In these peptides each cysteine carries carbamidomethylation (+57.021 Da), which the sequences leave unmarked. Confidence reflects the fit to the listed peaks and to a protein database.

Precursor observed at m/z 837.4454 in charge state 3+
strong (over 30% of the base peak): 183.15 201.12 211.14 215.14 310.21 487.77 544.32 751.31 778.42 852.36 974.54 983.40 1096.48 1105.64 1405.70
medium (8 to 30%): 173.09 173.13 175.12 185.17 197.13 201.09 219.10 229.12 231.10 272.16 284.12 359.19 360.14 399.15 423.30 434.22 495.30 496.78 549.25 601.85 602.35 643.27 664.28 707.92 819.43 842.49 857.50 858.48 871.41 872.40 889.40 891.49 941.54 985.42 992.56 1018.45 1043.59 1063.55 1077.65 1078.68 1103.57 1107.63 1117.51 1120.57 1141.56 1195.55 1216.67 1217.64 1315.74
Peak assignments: 175.12 -> b3-H2O 2+, 183.15 -> internal-LP-CO, 197.13 -> internal-LT-H2O, 201.12 -> y2-NH3, 211.14 -> internal-LP, 215.14 -> internal-LT, 229.12 -> internal-DL, 284.12 -> internal-PAD, 310.21 -> internal-PLV, 423.30 -> internal-LPLV, 434.22 -> y4, 487.77 -> b10-H2O 2+, 495.30 -> b5, 496.78 -> b10 2+, 544.32 -> b11-H2O 2+, 549.25 -> y5, 601.85 -> b12 2+, 602.35 -> b12 2+ M+1, 664.28 -> y6, 707.92 -> b14 2+, 751.31 -> y7, 778.42 -> b8, 852.36 -> y8, 891.49 -> b9, 974.54 -> b10-H2O, 983.40 -> y9, 992.56 -> b10, 1063.55 -> y21-H2O 2+, 1096.48 -> y10, 1105.64 -> b11, 1195.55 -> y11, 1405.70 -> y13
Proposed sequence: RLPGAPADLTLPLVIMTSDDTDAK
ID confidence: 99%
Mods: none; Chemical formula: C109H184N28O37S; Precursor error: +1.8 ppm; Explained intensity: 68%; Protein: UTP-monosaccharide-1-phosphate uridylyltransferase (Esi_0011_0150, D8LCQ2); Residues: 257-280; Organism: Ectocarpus siliculosus; Residues whose order the peaks leave open: R1-A5, P6-D8, T21-K24

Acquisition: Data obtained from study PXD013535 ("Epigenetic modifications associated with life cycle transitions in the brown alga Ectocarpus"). Biological source: Ectocarpus siliculosus. Sample conditions: strain: Ec32; material: histones from isolated nuclei; extract: acid-extracted histones, SDS-PAGE gel band, protease digest. Peptides were produced with trypsin as the protease. Run on Q Exactive HF-X, fragmented with HCD.